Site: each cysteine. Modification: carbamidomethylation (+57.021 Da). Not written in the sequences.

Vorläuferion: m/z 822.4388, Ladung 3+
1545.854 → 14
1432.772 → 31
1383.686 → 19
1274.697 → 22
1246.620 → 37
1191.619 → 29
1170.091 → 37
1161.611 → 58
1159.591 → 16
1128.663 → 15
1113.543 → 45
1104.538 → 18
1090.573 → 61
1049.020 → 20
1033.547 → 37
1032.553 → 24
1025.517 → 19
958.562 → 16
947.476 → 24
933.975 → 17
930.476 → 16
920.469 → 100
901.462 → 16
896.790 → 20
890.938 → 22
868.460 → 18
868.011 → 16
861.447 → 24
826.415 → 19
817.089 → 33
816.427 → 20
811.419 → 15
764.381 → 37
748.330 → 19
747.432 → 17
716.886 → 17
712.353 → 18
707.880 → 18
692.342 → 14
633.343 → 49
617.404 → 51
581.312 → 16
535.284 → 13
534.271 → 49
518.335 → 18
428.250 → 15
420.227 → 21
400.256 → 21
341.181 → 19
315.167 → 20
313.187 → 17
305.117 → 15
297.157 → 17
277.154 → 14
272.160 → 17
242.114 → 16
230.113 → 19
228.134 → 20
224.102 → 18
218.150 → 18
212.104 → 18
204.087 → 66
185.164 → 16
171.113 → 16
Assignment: KIYLVTQGEELTGLVGMVNCLK [highly likely, 90%]
PTMs: only the fixed ones
Molecular formula: C109H185N27O33S2
Calculated monoisotopic mass: 2464.3070 Da
Mass error: -5.0 ppm
Share of listed intensity explained: 46%
Bonds covered: 11 of 21
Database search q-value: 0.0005
What each peak is: 920.469 [y8], 1090.573 [y10], 1161.611 [b10], 617.404 [b5], 633.343 [y5], 534.271 [y4], 764.381 [y6], 1033.547 [y9], 1432.772 [b13], 1191.619 [y11], 1274.697 [b11], 420.227 [y3], 816.427 [precursor-H2O^3], 230.113 [int TQ], 212.104 [int TQ-H2O], 518.335 [b4], 707.880 [b13-H2O^2], 272.160 [int LTG], 716.886 [b13^2], 171.113 [int GL], 581.312 [b10^2], 1545.854 [b14], 277.154 [int IY]

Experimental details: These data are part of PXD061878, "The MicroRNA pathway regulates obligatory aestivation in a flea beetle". Taxonomy: Psylliodes chrysocephalus. Recorded for this sample: material: whole body, adult females (pool of 4). The peptides result from digestion with trypsin. Fragment spectra were generated by HCD and measured on Q Exactive.